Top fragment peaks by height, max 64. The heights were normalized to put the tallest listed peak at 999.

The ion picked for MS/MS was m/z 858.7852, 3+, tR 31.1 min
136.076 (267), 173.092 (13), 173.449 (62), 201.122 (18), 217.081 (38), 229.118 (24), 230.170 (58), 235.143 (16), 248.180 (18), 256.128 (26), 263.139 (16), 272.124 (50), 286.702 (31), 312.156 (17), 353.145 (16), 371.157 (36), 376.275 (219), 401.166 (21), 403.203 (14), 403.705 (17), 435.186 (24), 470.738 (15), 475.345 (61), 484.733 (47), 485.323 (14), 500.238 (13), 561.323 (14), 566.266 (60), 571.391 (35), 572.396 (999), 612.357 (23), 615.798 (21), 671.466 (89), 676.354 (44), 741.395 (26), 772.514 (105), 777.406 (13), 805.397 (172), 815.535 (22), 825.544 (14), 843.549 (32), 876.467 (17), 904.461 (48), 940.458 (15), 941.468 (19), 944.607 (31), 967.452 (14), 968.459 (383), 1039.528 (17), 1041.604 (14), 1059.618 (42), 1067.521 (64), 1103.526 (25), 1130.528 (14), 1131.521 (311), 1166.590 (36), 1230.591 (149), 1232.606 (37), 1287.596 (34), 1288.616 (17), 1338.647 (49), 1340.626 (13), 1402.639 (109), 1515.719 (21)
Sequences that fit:
1) [+229.1629]-AM[+15.9949]LDEYYVGDIDTATVPVK[+229.1629] [99%]
PTMs: a TMT 6/10/11-plex tag on the N-terminus, oxidation on M2 and a TMT 6/10/11-plex tag on K19 | Molecular formula: C110[13C]8H186N22[15N]2O37S | Intensity explained: 86% | From protein: Cytochrome B5 isoform D (CYTB5-D, Q9ZWT2) | Position in protein: 70-88
Peak assignments:
* 136.08 = imm(Y)
* 173.09 = TA internal
* 201.12 = TV internal
* 217.08 = DT internal
* 229.12 = LD internal
* 230.17 = tag ion
* 235.14 = YV-CO internal
* 263.14 = YV internal
* 272.12 = VGD internal
* 286.70 = y3++
* 376.28 = y1
* 401.17 = GDID internal
* 435.19 = YVGD internal
* 475.35 = y2
* 561.32 = b3
* 572.40 = y3
* 612.36 = b4-CH4SO
* 671.47 = y4
* 676.35 = b4
* 741.40 = b5-CH4SO
* 772.51 = y5
* 777.41 = a5
* 805.40 = b5
* 825.54 = y6-H2O
* 843.55 = y6
* 876.47 = y14-H2O++
* 904.46 = b6-CH4SO
* 940.46 = a6
* 944.61 = y7
* 968.46 = b6
* 1041.60 = y8-H2O
* 1059.62 = y8
* 1067.52 = b7-CH4SO
* 1103.53 = a7
* 1131.52 = b7
* 1166.59 = b8-CH4SO
* 1230.59 = b8
* 1338.65 = b10-CH4SO
* 1402.64 = b10
* 1515.72 = b11

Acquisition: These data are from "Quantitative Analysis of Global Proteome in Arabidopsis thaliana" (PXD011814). The biological material was derived from Arabidopsis thaliana. Conditions of this sample: material: seedling. Protease: trypsin. How were the spectra acquired? On Q Exactive, using HCD.